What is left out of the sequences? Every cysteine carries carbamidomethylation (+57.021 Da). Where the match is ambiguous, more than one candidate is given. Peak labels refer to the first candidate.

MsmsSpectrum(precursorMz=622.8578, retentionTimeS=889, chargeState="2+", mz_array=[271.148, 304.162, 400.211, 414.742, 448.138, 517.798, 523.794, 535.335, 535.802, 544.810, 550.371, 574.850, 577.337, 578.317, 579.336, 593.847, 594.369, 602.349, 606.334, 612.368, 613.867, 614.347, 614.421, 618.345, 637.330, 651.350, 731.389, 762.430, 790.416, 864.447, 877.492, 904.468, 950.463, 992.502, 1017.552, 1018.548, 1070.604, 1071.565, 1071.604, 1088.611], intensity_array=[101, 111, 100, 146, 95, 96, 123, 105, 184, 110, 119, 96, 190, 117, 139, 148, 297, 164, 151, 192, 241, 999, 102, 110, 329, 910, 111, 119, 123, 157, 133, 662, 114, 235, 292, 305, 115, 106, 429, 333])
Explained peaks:
ion	m/z
NR internal	271.148
y2	304.162
y3-NH3	400.211
b7++	414.742
y8++	517.798
b9++	535.802
b5-NH3	577.337
b5	594.369
prec-H2O++	613.867
prec-NH3++	614.347
y5	651.350
y6-NH3	790.416
y7-NH3	904.468
y8-NH3	1017.552
y8-NH3 isotope	1018.548
b9	1070.604
Leading candidate: PLINRPHLER
Match confidence: 99%
Alternatives: none
Mods: none | Formula: C55H93N19O14 | Theoretical neutral mass: 1243.7149 Da | Backbone bonds with an ion: 5 of 9 | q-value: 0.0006 | Precursor neutral mass: 1243.701 Da

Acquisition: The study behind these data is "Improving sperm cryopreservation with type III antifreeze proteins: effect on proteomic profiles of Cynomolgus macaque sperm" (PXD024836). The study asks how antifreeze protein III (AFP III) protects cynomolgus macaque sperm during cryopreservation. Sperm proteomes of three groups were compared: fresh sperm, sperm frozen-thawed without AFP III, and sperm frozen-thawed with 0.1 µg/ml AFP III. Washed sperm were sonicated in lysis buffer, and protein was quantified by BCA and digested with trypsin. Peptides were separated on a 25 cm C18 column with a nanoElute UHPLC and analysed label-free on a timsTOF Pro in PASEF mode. The proteins had been digested by trypsin. The peptides were measured on timsTOF Pro.